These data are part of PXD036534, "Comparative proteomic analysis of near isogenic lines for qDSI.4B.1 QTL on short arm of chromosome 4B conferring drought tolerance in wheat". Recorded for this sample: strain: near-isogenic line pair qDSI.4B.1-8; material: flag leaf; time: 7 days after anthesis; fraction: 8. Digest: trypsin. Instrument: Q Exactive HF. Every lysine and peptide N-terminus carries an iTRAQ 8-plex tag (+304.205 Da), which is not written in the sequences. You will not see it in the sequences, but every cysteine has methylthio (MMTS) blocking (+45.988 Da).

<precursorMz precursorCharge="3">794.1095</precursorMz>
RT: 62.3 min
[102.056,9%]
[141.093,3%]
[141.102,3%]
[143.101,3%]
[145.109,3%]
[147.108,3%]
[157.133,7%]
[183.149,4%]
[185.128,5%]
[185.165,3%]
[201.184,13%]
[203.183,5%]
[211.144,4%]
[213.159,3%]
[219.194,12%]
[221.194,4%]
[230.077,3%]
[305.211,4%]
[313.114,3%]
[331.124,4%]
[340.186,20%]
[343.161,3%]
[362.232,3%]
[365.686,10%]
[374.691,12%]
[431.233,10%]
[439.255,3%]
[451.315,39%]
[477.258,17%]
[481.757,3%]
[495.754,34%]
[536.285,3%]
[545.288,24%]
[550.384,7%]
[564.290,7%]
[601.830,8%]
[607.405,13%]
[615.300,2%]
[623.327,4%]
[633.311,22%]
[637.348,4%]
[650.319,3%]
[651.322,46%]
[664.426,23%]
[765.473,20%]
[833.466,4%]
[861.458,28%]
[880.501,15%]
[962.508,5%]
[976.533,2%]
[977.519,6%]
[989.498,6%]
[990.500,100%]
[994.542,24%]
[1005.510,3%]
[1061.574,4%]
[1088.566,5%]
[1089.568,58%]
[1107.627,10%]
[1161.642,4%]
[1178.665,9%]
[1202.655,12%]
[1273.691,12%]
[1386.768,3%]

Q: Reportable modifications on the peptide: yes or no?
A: None.

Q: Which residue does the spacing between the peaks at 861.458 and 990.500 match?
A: Measured gap 129.042 versus residue mass 129.043: a match to glutamate (E).

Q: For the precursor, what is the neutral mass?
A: Neutral mass: 2379.307 Da; formula: (m/z − 1.00728) × 3.

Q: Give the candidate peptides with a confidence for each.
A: GDSSPLEVIAINDTGGVK (prob. 99%)

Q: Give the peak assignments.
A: {"451.32": "y1", "550.38": "y2", "607.41": "y3", "664.43": "y4", "765.47": "y5", "880.50": "y6", "994.54": "y7", "1107.63": "y8", "1178.67": "y9", "362.23": "b1", "477.26": "b2", "564.29": "b3", "651.32": "b4", "861.46": "b6", "990.50": "b7", "1089.57": "b8", "1202.66": "b9", "1273.69": "b10", "1386.77": "b11", "976.53": "y7-H2O", "977.52": "y7-NH3", "1161.64": "y9-NH3", "633.31": "b4-H2O", "623.33": "a4", "833.47": "a6", "962.51": "a7", "1061.57": "a8", "157.13": "int IA-CO", "183.15": "int PL-CO", "185.13": "int IA", "185.17": "int VI-CO", "211.14": "int PL", "213.16": "int VI", "230.08": "int ND", "313.11": "int NDT-H2O", "331.12": "int NDT", "340.19": "int PLE", "343.16": "int IND", "439.26": "int PLEV", "102.06": "Imm-E", "305.21": "tag ion"}

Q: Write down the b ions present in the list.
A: b1, b2, b3, b4, b6, b7, b8, b9, b10 and b11.

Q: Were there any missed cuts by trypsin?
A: Zero.

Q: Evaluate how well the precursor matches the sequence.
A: theoretical_mz=794.1108; error=-1.7 ppm.

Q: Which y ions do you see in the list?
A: y1, y2, y3, y4, y5, y6, y7, y8 and y9.